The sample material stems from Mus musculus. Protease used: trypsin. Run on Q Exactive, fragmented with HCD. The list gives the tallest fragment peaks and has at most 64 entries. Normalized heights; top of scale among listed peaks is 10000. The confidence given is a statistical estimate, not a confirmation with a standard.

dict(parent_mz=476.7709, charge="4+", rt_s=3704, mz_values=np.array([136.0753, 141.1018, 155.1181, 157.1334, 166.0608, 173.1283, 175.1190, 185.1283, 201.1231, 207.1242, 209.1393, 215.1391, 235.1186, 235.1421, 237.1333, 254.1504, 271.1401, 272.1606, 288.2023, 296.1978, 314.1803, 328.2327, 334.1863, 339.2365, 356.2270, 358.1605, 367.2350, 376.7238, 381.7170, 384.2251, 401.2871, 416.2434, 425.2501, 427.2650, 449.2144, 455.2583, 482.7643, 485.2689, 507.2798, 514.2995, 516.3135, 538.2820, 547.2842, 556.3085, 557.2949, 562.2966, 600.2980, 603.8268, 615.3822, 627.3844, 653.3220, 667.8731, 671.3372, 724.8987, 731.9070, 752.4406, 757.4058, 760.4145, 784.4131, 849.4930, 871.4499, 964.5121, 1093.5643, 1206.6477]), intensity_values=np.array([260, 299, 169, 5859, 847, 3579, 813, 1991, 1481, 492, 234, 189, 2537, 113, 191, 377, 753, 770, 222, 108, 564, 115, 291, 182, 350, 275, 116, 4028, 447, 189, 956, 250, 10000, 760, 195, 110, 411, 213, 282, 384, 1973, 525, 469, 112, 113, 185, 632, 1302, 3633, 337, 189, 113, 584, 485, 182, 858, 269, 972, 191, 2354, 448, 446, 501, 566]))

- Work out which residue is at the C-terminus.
  Arginine, written R.

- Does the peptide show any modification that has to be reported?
  Yes. To be listed: a diglycine remnant of ubiquitin on K6.

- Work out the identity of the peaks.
  y1 = 175.1190, y2 = 288.2023, y3 = 401.2871, y4 = 516.3135, y5 = 615.3822, y6 = 752.4406, y6(2+) = 376.7238, y7 = 849.4930, y7(2+) = 425.2501, y8 = 964.5121, y8(2+) = 482.7643, y9 = 1093.5643, y9(2+) = 547.2842, y10 = 1206.6477, y10(2+) = 603.8268, y11(2+) = 724.8987, y12(2+) = 760.4145, y12(3+) = 507.2798, b2 = 185.1283, b3 = 272.1606, y7-H2O(2+) = 416.2434, y9-H2O(2+) = 538.2820, b3-H2O = 254.1504, b4-H2O = 367.2350, a2 = 157.1334, internal LS-CO = 173.1283, internal LS = 201.1231, internal PH-CO = 207.1242, internal HV-CO = 209.1393, internal PH = 235.1186, internal HV = 237.1333, internal AK[+114.0429] = 314.1803, internal K[+114.0429]L-CO = 328.2327, internal PHV = 334.1863, internal K[+114.0429]L = 356.2270, internal LED = 358.1605, internal LAK[+114.0429] = 427.2650, internal DPHV = 449.2144, internal K[+114.0429]LE = 485.2689, internal SLAK[+114.0429] = 514.2995, internal AK[+114.0429]LE = 556.3085, internal PHVDI = 562.2966, internal K[+114.0429]LED = 600.2980

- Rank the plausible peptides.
  1) ALSLAK[+114.0429]LEDPHVDIIR (confidence 0.99)

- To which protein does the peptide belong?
  Transmembrane protein 43 (Tmem43, Q9DBS1), residues 205 to 220.

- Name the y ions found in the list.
  y1, y2, y3, y4, y5, y6, y7, y8, y9, y10, y11 and y12.

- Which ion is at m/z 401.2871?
  m/z 401.2871 is identified as y3, representing the last 3 residues (IIR), charge 1+.

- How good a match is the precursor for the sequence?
  The deviation from the calculated m/z of 476.7705 is +0.9 ppm.